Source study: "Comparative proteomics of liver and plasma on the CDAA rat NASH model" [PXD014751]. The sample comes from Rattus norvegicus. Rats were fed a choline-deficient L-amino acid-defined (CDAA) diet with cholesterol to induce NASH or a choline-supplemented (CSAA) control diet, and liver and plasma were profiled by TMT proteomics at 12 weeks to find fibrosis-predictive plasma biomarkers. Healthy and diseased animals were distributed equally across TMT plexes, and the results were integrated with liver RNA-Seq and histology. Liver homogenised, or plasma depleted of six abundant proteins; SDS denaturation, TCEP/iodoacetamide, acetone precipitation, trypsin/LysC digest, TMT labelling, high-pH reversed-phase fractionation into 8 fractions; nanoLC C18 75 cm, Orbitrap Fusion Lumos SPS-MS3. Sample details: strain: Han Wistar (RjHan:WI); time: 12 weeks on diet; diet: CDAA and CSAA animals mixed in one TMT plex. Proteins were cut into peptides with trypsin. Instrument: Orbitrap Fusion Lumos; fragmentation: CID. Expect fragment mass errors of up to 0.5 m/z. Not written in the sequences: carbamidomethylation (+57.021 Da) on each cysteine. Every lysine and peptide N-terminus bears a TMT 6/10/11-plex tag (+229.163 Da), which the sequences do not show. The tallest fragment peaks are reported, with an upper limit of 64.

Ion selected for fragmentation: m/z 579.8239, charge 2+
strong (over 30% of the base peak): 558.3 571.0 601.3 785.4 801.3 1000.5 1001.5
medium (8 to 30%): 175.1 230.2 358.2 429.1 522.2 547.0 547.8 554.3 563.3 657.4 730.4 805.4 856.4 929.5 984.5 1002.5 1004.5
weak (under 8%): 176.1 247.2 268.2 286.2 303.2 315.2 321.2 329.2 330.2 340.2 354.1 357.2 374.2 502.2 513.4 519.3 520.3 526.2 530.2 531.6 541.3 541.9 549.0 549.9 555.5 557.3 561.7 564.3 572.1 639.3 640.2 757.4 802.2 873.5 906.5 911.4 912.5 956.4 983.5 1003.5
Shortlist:
1) QAEVQAQR	99%
Precursor error: -2.0 ppm; Intensity explained: 56%; Cleavages seen: 7 of 7; Measured neutral mass: 1157.633 Da
Fragment annotation: y(1) (175.1); y(2) (303.2); y(3) (374.2); y(4) (502.2); y(5) (601.3); y(6) (730.4); y(7) (801.3); b(1) (358.2); b(3) (558.3); b(4) (657.4); b(5) (785.4); b(6) (856.4); b(7) (984.5); y(2)-NH3 (286.2); y(3)-NH3 (357.2); b(3)-NH3 (541.3); a(1) (330.2); a(5) (757.4); precursor-H2O^2 (571.0); y(7)+i (802.2)